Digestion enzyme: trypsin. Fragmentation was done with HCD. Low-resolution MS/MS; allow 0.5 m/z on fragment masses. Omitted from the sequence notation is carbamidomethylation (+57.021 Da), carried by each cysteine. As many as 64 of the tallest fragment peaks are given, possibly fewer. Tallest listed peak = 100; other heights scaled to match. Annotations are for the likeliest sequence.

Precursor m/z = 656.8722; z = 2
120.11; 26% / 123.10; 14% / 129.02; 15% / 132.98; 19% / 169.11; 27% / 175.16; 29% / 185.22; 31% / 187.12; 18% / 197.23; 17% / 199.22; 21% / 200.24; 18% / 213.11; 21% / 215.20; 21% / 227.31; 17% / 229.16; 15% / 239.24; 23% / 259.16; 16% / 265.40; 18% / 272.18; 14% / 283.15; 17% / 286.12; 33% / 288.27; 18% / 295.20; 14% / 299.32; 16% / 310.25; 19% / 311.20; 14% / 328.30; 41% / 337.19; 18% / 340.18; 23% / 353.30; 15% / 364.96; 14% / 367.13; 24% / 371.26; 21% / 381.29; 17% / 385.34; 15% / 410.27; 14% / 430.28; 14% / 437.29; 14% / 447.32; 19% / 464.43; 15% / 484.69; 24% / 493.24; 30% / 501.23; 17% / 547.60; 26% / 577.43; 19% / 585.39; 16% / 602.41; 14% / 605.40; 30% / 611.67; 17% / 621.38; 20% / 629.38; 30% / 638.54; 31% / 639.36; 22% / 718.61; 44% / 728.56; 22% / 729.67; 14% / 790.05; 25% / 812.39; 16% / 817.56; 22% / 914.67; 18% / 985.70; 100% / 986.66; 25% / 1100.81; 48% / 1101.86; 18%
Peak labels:
* 175.16 = y1 +R
* 288.27 = y2 +L
* 501.23 = y4 +NV
* 629.38 = y5 +Q
* 728.56 = y6 +V
* 364.96 = y6 2+
* 914.67 = y7 +W
* 985.70 = y8 +A
* 493.24 = y8 2+
* 1100.81 = y9 +D
* 213.11 = b2 +LV
* 328.30 = b3 +D
* 585.39 = b5 +AW
* 812.39 = b7 +VQ
* 310.25 = b3-H2O
* 381.29 = b4-H2O
* 185.22 = a2
* 371.26 = a4
* 986.66 = y8 isotope
* 1101.86 = y9 isotope
Top hit: LVDAWVQNVLR (prob. 0.99)
Formula: C60H97N17O16
Precursor mass error: -0.1 ppm
Intensity explained: 39%
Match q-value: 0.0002
Source protein: ABC transporter, periplasmic substrate-binding protein, solute-binding family 1 (DR_0262, Q9RXP7)
Protein positions: 331-341
Neutral mass: 1311.730 Da
Residues the ladder does not order: L1-V2, N8-V9